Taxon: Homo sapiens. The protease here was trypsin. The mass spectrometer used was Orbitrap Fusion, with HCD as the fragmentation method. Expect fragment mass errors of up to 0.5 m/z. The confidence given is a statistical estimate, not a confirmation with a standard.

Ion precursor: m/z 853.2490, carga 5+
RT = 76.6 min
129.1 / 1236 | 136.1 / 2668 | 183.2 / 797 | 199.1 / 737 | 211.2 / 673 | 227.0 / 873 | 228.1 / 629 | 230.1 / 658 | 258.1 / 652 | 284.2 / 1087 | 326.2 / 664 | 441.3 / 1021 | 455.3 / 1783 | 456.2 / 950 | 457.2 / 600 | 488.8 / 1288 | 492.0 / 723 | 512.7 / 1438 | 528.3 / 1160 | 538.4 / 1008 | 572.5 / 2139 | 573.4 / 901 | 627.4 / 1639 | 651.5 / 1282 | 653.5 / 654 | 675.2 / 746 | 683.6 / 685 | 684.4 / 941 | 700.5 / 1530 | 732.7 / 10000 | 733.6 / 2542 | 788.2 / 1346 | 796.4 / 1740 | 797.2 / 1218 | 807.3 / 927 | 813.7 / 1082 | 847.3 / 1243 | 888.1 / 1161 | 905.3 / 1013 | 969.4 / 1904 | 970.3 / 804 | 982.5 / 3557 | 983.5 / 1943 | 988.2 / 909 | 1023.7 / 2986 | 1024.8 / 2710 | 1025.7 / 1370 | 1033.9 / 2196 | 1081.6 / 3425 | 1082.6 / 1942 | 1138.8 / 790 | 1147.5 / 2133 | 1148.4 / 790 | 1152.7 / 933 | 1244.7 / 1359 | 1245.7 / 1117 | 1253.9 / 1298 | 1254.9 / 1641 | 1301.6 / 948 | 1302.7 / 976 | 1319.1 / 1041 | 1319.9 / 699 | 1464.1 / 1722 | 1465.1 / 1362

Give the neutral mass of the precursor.
M = (m/z − 1.00728) × 5 = 4261.209 Da.

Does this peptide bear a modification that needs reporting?
Negative.

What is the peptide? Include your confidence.
KYYPTAEEVYGPEVETIVQEEDTQPLTEPIIKPVKTK - confident

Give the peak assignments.
y13++ 732.7 | b8 982.5 | b9 1081.6 | y9 1023.7 | immonium Y 136.1 | y18++ 1033.9 | y5 572.5 | y20++ 1147.5 | b8 13C 983.5 | b9 13C 1082.6 | b3 455.3 | y13 1464.1 | y11++ 627.4 | y6 700.5 | y9++ 512.7 | y13 13C 1465.1 | b10 1244.7 | y11 1253.9 | b11++ 651.5 | y15++ 847.3 | y1-H2O 129.1 | b10 13C 1245.7 | y7 813.7 | y23++ 1319.1 | b11 13C 1302.7 | b11 1301.6 | y10 1152.7 | y26+++ 988.2 | y5 13C 573.4 | b8++ 492.0 | y2-H2O 230.1 | b5 653.5

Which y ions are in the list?
y5, y6, y7, y9, y10, y11, y13, y15, y18, y20, y23 and y26.

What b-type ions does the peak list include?
b3, b5, b8, b9, b10 and b11.

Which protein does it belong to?
116 kDa U5 small nuclear ribonucleoprotein component (EFTUD2, Q15029), residues 64 to 100.

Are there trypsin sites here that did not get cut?
After K1 and K35; 2 in total.